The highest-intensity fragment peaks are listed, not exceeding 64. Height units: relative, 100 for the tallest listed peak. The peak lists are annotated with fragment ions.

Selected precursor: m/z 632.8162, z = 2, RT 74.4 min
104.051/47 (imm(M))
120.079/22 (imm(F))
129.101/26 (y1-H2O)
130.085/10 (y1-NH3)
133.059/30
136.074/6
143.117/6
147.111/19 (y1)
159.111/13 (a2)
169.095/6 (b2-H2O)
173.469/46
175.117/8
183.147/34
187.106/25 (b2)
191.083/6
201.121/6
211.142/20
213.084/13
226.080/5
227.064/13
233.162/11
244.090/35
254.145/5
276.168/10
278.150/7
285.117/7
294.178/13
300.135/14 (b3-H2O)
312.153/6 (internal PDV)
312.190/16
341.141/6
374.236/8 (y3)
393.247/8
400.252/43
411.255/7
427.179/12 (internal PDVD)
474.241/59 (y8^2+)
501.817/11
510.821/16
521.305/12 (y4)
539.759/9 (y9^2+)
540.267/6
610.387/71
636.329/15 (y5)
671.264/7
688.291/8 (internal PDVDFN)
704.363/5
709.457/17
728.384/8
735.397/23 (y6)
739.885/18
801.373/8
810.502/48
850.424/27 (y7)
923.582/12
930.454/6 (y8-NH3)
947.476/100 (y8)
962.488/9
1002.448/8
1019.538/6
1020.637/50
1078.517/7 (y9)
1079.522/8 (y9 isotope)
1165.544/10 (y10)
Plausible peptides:
1. VSMPDVDFNLK (99%)
Calculated monoisotopic mass: 1263.6169 Da | Matched intensity: 43% | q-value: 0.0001 | Order not fixed by the main ion series: N9-L10
Further peaks fit a co-eluting peptide: DQPLTVPLPGVK, charge 2, m/z 632.37; its peaks: 244.090: b2, 341.141: b3, 400.252: y4, 610.387: y6, 709.457: y7, 810.502: y8, 923.582: y9, 1020.637: y10

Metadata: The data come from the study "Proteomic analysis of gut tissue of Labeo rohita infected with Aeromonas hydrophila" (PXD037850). The analysed material came from Labeo rohita. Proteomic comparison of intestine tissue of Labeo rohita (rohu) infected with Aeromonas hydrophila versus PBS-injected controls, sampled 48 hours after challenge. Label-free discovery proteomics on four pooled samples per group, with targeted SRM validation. The sample: material: intestine tissue; treatment: vehicle (PBS injection); time: 48 hours post infection. Digestion: trypsin. Acquired on Orbitrap Fusion with HCD.